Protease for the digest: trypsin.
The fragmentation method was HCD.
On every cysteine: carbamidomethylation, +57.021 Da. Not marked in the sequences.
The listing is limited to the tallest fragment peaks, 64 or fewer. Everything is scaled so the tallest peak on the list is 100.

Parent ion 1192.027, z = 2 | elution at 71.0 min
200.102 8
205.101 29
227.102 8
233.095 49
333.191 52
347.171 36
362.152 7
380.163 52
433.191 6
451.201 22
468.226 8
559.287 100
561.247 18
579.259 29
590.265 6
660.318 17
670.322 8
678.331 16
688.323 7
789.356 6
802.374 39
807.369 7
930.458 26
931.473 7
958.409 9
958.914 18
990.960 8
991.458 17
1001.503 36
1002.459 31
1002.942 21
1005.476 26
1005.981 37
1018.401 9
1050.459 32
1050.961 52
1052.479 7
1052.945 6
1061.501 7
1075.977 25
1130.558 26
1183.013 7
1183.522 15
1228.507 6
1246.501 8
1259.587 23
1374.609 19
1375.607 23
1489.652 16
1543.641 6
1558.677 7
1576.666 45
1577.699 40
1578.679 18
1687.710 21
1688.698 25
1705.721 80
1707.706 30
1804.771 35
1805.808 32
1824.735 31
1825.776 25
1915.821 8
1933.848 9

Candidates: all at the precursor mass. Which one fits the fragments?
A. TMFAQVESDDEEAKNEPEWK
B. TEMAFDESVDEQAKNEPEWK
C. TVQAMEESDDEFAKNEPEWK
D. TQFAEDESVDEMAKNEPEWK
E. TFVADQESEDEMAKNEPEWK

A

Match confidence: 99%
Annotation: [(200.102, "internal AQ"), (205.101, "a2"), (227.102, "internal EP"), (233.095, "b2"), (333.191, "y2"), (347.171, "internal FAQ"), (362.152, "b3-18"), (380.163, "b3"), (433.191, "b4-18"), (451.201, "b4"), (559.287, "y4"), (561.247, "b5-18"), (579.259, "b5"), (660.318, "b6-18"), (670.322, "y5-18"), (678.331, "b6"), (688.323, "y5"), (789.356, "b7-18"), (802.374, "y6"), (807.369, "b7"), (930.458, "y7"), (958.409, "y16-17^2+"), (958.914, "y16-17^2+ isotope"), (1001.503, "y8"), (1002.459, "y17^2+"), (1075.977, "y18^2+"), (1130.558, "y9"), (1183.013, "prec-18^2+"), (1183.522, "prec-17^2+"), (1259.587, "y10"), (1374.609, "y11"), (1375.607, "y11 isotope"), (1489.652, "y12"), (1558.677, "y13-18"), (1576.666, "y13"), (1687.710, "y14-18"), (1688.698, "y14-17"), (1705.721, "y14"), (1804.771, "y15"), (1824.735, "b16"), (1915.821, "y16-17")]